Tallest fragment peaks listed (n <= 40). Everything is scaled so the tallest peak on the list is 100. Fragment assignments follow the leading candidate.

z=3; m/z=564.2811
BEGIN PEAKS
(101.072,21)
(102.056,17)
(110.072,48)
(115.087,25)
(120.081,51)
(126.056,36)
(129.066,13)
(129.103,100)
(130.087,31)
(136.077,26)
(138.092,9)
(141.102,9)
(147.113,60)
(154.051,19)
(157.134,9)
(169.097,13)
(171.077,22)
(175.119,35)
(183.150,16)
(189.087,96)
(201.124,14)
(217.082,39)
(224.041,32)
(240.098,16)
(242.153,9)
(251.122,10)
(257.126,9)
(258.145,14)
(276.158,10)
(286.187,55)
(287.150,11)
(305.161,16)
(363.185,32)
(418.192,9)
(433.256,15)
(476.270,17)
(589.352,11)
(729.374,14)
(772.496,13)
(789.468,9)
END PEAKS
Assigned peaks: 147.11 -> y1, 276.16 -> y2, 363.19 -> y3, 476.27 -> y4, 589.35 -> y5, 789.47 -> y7, 217.08 -> b2, 129.10 -> y1-H2O, 130.09 -> y1-NH3, 258.15 -> y2-H2O, 729.37 -> y12-NH3^2, 189.09 -> a2, 201.12 -> int. SI, 101.07 -> immonium Q, 102.06 -> immonium E, 110.07 -> immonium H, 136.08 -> immonium Y
Sequences that fit: {"SEQQYEHSILISEK": "99%"}
Cleavages seen: 7 of 13
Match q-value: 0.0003
Species: Bacillus subtilis
Neutral mass: 1689.821 Da
Order not fixed by the main ion series: S1-E2, Q3-H7, S8-I9

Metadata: Organism: Bacillus subtilis subsp. subtilis str. 168. Conditions of this sample: strain: 168. Proteins were subjected to digestion with trypsin. Acquisition was done on Q Exactive.